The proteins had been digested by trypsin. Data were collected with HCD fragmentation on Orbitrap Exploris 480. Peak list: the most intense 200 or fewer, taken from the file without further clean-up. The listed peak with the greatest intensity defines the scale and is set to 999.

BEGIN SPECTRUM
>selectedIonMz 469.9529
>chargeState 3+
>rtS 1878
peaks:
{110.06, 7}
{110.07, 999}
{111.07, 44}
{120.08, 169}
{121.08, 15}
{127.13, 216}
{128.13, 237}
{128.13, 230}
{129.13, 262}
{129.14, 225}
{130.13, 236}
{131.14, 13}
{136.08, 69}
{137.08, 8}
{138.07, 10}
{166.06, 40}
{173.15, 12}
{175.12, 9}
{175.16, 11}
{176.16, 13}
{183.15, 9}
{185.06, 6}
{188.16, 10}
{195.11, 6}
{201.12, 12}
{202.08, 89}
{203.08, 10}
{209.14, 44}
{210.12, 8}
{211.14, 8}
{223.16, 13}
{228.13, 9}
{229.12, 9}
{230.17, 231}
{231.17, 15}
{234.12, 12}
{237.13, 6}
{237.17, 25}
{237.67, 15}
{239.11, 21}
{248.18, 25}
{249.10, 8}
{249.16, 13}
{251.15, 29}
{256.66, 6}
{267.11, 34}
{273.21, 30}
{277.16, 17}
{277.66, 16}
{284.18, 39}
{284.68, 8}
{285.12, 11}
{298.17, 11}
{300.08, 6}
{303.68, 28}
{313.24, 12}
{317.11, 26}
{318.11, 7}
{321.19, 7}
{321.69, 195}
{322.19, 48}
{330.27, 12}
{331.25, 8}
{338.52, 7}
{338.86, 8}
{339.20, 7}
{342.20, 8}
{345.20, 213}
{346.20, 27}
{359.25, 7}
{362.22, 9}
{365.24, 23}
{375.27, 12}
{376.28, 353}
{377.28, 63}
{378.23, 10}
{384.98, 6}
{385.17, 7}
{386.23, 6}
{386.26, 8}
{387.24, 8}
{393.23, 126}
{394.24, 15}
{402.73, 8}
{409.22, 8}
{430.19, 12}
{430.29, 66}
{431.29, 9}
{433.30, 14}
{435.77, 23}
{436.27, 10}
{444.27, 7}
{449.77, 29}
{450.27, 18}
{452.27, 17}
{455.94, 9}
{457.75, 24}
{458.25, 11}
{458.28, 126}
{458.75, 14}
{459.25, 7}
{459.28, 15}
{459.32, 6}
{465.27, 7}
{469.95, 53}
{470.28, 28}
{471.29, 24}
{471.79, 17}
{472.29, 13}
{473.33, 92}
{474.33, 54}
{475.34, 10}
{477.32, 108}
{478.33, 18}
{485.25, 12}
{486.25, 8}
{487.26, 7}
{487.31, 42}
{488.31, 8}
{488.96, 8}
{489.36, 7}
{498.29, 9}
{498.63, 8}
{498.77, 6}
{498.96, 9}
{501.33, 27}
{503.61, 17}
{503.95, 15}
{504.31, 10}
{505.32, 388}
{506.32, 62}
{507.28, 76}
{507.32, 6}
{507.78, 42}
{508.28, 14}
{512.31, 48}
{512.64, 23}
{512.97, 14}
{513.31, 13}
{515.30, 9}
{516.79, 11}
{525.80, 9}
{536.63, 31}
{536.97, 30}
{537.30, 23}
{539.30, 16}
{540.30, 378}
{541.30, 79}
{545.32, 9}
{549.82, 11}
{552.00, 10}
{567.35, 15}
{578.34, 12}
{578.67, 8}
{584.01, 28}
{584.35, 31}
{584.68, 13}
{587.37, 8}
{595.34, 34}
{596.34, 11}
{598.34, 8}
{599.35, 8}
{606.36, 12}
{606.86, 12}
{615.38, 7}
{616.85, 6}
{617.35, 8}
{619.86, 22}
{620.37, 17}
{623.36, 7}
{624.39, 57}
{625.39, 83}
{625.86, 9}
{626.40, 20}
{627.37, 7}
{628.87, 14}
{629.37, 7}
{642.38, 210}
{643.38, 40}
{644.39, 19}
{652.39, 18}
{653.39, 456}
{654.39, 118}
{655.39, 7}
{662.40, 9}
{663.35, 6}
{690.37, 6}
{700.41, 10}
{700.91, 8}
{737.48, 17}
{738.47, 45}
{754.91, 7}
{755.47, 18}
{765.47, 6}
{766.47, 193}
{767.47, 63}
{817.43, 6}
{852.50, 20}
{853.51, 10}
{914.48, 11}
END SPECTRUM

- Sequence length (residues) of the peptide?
  Length: 7 residues.

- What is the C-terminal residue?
  Lysine, i.e. K.

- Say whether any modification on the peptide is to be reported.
  Yes, this peptide carries a TMT 6/10/11-plex tag on the N-terminus and a TMT 6/10/11-plex tag on K7.

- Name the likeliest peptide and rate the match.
  (+229.16)-YFLIHEK(+229.16)
Confidence in the match: very high, 99%

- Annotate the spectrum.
  110.07 imm H, 111.07 imm H 13C, 120.08 imm F, 121.08 imm F 13C, 127.13 tag reporter, 128.13 tag reporter, 128.13 tag reporter, 129.13 tag reporter, 129.14 tag reporter, 130.13 tag reporter, 131.14 tag reporter, 136.08 imm Y, 137.08 imm Y 13C, 223.16 IH-CO internal, 230.17 tag ion, 231.17 tag ion 13C, 239.11 HE-CO internal, 249.10 HE-H2O internal, 251.15 IH internal, 267.11 HE internal, 321.69 y3++, 322.19 y3++ 13C, 359.25 y1-NH3+, 365.24 a1+, 376.28 y1+, 377.28 y1+ 13C, 378.23 y4++, 393.23 b1+, 394.24 b1+ 13C, 452.27 b5++, 469.95 p+++, 487.31 y2-H2O+, 488.31 y2-H2O+ 13C, 505.32 y2+, 506.32 y2+ 13C, 507.32 y2+ 13C2, 512.31 a2+, 513.31 a2+ 13C, 516.79 b6++, 540.30 b2+, 541.30 b2+ 13C, 625.39 a3+, 626.40 a3+ 13C, 642.38 y3+, 643.38 y3+ 13C, 644.39 y3+ 13C2, 653.39 b3+, 654.39 b3+ 13C, 655.39 b3+ 13C2, 738.47 a4+, 766.47 b4+, 767.47 b4+ 13C

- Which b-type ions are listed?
  b1, b2, b3, b4, b5 and b6.

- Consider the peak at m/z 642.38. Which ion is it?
  At m/z 642.38: y3+, corresponding to the last 3 residues (HEK), charge 1+.

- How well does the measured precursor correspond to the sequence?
  Taking 469.9515 as the calculated m/z, the error equals +2.9 ppm.